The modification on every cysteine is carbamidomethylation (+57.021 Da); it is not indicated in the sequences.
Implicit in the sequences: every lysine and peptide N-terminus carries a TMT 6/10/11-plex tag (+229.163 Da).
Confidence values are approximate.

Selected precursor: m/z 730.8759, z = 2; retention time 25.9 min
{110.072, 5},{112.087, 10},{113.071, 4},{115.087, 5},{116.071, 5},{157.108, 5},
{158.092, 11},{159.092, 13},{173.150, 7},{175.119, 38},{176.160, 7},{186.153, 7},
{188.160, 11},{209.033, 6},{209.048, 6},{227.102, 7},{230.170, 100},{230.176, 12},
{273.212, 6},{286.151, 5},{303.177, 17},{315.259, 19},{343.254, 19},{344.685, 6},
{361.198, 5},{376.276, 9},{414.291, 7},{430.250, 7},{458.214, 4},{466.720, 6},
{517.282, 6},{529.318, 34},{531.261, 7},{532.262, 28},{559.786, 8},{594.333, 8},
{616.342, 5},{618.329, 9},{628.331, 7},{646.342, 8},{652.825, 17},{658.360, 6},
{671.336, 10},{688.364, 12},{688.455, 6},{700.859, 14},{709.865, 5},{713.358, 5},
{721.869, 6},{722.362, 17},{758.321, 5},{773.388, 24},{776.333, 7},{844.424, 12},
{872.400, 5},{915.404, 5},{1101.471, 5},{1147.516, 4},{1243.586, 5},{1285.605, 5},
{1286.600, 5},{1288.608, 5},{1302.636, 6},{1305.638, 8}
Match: IADEDRGNWR 0.99
Elemental formula: C59[13C]4H98N19[15N]O20 | Precursor mass error: +0.1 ppm | Share of listed intensity explained: 57% | Backbone bonds with an ion: 8 of 9 | Species: Homo sapiens | Precursor neutral mass: 1459.737 Da | Order not shown by the fragments: G7-N8
Assigned peaks:
imm(R-NH3) 112.087
y1-H2O 157.108
y1-NH3 158.092
imm(W) 159.092
y1 175.119
whole tag 230.170
a1 315.259
b1 343.254
y5 2+ 344.685
y2 361.198
b2 414.291
y3-NH3 458.214
y7 2+ 466.720
b3 529.318
y4 532.262
b4 658.360
y5-NH3 671.336
y5 688.364
prec-H2O 2+ 721.869
prec-NH3 2+ 722.362
b5 773.388
y7-NH3 915.404
y9-NH3 1101.471

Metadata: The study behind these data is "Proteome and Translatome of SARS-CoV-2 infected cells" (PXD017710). Organism: Homo sapiens. Experimental condition: run type: fraction series; material: cells; fraction: 2. Digested with trypsin. Fragmentation by HCD; spectra measured on Q Exactive HF.